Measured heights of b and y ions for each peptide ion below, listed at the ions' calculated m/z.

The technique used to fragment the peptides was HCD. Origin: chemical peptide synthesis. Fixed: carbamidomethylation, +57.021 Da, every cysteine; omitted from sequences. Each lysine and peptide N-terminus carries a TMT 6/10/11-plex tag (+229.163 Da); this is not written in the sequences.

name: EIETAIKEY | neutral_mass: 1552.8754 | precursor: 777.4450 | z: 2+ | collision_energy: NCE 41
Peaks
(359.213, 100) = b1; (773.424, 74) = b5; (601.339, 61) = b3; (702.387, 58) = b4; (668.382, 42) = y3
(472.297, 38) = b2; (886.508, 27) = b6; (781.466, 18) = y4; (852.503, 15) = y5; (953.551, 12) = y6
(1082.593, 10) = y7; (622.387, 9) = b7++; (1195.677, 7) = y8; (686.908, 6) = b8++
END

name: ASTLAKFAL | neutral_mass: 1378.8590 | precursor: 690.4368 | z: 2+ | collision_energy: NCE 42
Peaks
(602.371, 100) = b4; (489.287, 92) = b3; (673.408, 92) = b5; (515.837, 88) = b6++; (301.207, 81) = b1
(589.371, 51) = b7++; (388.239, 49) = b2; (778.502, 49) = y5; (707.465, 42) = y4; (624.889, 29) = b8++
(992.634, 20) = y7; (1079.666, 20) = y8; (891.586, 16) = y6; (132.102, 9) = y1
END

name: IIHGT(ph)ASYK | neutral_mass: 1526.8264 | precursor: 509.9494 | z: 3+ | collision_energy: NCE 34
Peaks
(626.371, 100) = y3; (376.276, 82) = y1; (456.338, 82) = b2; (297.202, 72) = b3++; (539.339, 67) = y2
(325.713, 56) = b4++; (697.408, 41) = y4; (593.397, 34) = b3; (416.220, 26) = b5++; (343.254, 22) = b1
(650.419, 10) = b4; (495.255, 5) = b7++; (270.173, 3) = y2++
END

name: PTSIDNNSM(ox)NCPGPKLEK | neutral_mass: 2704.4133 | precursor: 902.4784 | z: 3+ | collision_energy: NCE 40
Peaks
(743.414, 100) = b5; (613.897, 95) = y7++; (376.276, 81) = y1; (1226.787, 67) = y7; (515.303, 62) = b3
(857.457, 54) = b6; (1072.713, 40) = y5; (428.271, 36) = b2; (628.387, 36) = b4; (536.860, 34) = y5++
(971.500, 32) = b7; (618.402, 26) = y3; (1129.734, 25) = y6; (1058.532, 23) = b8; (505.318, 21) = y2
(693.913, 19) = y8++; (565.371, 15) = y6++; (975.660, 8) = y4; (750.934, 5) = y9++
END

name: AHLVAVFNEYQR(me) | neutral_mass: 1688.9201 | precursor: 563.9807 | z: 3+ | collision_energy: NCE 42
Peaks
(438.266, 100) = b2; (551.350, 31) = b3; (276.179, 26) = b3++; (301.207, 19) = b1; (325.713, 16) = b4++
(189.135, 15) = y1; (219.637, 14) = b2++; (361.232, 12) = b5++; (723.342, 11) = y5; (870.410, 11) = y6
(650.419, 9) = b4; (480.257, 8) = y3; (721.456, 8) = b5; (317.193, 5) = y2; (609.299, 5) = y4
(969.479, 4) = y7; (1040.516, 4) = y8
END